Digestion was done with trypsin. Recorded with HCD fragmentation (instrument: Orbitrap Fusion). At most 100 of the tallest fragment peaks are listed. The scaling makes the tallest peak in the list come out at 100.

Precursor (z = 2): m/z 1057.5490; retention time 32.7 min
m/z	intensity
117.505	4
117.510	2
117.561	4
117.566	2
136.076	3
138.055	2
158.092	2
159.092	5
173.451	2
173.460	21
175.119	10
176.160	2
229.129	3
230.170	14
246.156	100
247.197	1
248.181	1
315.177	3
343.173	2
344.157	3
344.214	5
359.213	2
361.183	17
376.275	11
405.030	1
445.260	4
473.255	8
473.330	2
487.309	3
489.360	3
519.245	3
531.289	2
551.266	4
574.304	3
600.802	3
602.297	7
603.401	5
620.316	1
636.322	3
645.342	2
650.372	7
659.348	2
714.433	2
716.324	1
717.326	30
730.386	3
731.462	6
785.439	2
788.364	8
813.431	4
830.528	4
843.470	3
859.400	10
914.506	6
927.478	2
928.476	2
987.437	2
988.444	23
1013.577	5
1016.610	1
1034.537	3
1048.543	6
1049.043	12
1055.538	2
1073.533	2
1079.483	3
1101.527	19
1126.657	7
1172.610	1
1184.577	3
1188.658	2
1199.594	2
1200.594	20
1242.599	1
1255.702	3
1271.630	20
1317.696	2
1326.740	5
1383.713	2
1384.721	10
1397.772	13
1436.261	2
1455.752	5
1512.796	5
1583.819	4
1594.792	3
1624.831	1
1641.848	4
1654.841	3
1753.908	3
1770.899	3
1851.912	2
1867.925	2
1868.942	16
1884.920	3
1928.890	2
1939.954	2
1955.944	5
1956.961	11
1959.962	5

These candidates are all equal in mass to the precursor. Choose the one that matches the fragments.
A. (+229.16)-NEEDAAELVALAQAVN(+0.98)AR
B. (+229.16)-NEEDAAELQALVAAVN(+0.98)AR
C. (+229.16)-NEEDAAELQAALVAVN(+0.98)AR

A, which is (+229.16)-NEEDAAELVALAQAVN(+0.98)AR. The b and y ion matches total 32 for A, 25 for B and 25 for C.

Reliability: very strong, 99%
Explained peaks: {"246.156": "y2", "717.326": "b4", "988.444": "b7", "1200.594": "b9", "1271.630": "b10", "1101.527": "b8", "361.183": "y3", "1868.942": "b16", "230.170": "tag ion", "1397.772": "y14", "1049.043": "precursor-NH3++", "859.400": "b6", "175.119": "y1", "1384.721": "b11", "473.255": "b2", "788.364": "b5", "602.297": "b3", "1126.657": "y11", "914.506": "y9", "1048.543": "precursor-H2O++", "344.214": "b1", "1013.577": "y10", "1455.752": "b12", "1326.740": "y13", "1512.796": "y15", "1583.819": "b13", "1641.848": "y16", "445.260": "a2", "1255.702": "y12", "1753.908": "b15", "1654.841": "b14", "344.157": "y3-NH3", "574.304": "a3", "843.470": "y8", "730.386": "y7", "1770.899": "y17", "229.129": "y2-NH3", "1851.912": "b16-NH3", "531.289": "y5", "343.173": "y3-H2O", "659.348": "y6", "158.092": "y1-NH3", "1073.533": "a8", "1624.831": "y16-NH3"}